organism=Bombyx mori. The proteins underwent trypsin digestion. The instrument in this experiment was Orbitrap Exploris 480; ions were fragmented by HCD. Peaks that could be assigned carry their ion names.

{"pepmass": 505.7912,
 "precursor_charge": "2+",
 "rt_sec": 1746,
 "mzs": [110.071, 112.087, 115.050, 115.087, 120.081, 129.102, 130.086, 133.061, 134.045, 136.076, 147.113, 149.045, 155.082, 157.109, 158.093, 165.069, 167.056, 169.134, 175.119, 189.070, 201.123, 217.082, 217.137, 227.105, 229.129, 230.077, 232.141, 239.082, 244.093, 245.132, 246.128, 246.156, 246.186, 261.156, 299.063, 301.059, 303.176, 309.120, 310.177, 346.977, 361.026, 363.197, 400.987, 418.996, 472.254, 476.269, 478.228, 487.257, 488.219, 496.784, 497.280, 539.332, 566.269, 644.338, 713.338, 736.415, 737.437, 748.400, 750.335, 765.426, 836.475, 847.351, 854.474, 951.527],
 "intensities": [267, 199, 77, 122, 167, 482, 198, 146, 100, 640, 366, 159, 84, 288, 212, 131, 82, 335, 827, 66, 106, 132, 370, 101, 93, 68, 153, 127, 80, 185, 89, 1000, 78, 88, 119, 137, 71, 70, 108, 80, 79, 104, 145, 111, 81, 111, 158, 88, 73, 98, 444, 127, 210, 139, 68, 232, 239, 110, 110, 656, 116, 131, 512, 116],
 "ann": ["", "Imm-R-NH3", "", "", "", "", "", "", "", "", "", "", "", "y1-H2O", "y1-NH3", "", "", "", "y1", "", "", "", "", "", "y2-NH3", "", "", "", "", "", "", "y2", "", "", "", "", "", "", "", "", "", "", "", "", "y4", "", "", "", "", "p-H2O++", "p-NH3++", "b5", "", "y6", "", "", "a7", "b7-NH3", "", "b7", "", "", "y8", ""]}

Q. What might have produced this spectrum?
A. RPLTAPEAR
Confidence: 0.99